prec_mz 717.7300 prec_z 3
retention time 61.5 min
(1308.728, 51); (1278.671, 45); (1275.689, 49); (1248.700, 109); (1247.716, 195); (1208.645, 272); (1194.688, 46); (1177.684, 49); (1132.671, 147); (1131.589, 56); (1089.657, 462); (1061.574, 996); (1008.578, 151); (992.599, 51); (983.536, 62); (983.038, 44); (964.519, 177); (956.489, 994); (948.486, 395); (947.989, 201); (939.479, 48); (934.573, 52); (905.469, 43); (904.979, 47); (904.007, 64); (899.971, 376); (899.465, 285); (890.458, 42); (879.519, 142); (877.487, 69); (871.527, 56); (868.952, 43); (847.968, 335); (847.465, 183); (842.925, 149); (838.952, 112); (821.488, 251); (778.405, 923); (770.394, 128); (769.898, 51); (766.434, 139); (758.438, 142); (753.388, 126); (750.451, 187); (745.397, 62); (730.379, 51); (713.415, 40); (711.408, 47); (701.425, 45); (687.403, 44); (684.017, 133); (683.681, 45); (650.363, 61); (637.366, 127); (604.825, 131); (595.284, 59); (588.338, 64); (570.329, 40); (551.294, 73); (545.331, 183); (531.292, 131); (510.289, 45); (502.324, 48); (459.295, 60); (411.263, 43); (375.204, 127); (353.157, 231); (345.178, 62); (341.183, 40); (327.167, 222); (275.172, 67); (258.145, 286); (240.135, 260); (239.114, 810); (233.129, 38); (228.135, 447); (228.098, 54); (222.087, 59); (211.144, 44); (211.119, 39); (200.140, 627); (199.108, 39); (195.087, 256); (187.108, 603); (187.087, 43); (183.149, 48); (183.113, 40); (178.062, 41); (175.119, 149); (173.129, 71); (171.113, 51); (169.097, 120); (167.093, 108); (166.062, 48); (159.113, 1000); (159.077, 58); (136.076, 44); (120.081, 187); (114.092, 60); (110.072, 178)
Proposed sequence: SVASIGNTLNSVHLAVEALQK, 99%
Modifications: none; Theoretical neutral mass: 2150.1695 Da; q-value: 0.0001; From protein: EF-hand calcium-binding domain-containing protein 14 (EFCAB14, O75071); Position in protein: 194-214; Protein's organism: Homo sapiens
Fragment assignments: 110.072 [H immonium], 159.113 [a2], 169.097 [b2-H2O], 187.108 [b2], 240.135 [b3-H2O], 258.145 [b3], 275.172 [y2], 327.167 [b4-H2O], 345.178 [b4], 459.295 [y4], 545.331 [y10-H2O++], 570.329 [y5-H2O], 588.338 [y5], 687.403 [y6], 711.408 [y13++], 730.379 [b8], 758.438 [y7], 838.952 [y16-NH3++], 847.465 [y16++], 847.968 [y16++ 13C], 871.527 [y8], 904.007 [y17++], 939.479 [b10-H2O], 983.038 [y19++], 983.536 [y19++ 13C], 1008.578 [y9], 1089.657 [y10-H2O], 1194.688 [y11], 1308.728 [y12]

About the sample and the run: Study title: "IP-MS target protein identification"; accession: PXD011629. Experimental condition: material: SDS-PAGE gel band of immunoprecipitate; treatment: immunoprecipitation with monoclonal antibody; extract: antibody pull-down, in-gel digest. The protease used was trypsin. These are HCD spectra.